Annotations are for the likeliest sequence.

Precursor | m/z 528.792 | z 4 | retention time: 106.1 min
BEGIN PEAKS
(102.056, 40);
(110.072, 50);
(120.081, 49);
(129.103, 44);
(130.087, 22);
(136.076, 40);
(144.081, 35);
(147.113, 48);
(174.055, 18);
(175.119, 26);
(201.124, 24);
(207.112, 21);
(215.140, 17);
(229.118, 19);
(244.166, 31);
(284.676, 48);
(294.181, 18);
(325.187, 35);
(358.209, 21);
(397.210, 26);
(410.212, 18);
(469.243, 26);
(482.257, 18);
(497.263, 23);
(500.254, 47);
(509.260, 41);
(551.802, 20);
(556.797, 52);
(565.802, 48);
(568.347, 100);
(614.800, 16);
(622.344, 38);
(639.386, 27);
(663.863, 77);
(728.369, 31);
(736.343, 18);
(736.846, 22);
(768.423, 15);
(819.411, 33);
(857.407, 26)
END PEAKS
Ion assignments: 147.113 -> y1 +K; 244.166 -> y2 +P; 358.209 -> y3 +N; 568.347 -> y5 +PL; 284.676 -> y5²⁺; 639.386 -> y6 +A; 768.423 -> y7 +E; 819.411 -> b7; 410.212 -> b7²⁺; 509.260 -> b9²⁺ +PT; 565.802 -> b10²⁺ +L; 622.344 -> b11²⁺ +L; 129.103 -> y1-H2O; 130.087 -> y1-NH3; 500.254 -> b9-H2O²⁺; 556.797 -> b10-H2O²⁺; 663.863 -> b12-H2O²⁺; 215.140 -> TL internal; 325.187 -> PLN internal; 397.210 -> VAPE internal; 102.056 -> immonium E; 110.072 -> immonium H
Candidate: RVAPEEHPTLLTEAPLNPK
Chance of being right: 0.99
Cleavages seen: 10 of 18; Neutral mass: 2111.139 Da; Specificity: one end was not made by the enzyme

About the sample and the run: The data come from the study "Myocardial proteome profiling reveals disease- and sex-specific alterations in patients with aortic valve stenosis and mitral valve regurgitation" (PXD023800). Source organism: Homo sapiens. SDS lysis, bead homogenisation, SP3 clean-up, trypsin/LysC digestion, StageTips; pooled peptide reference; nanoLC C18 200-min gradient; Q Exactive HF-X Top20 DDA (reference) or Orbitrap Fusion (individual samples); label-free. Recorded for this sample: run type: pooled QC; method: Q Exactive HF-X, label-free data-dependent acquisition, unfractionated. The enzyme used for digestion was trypsin. Fragmentation: HCD.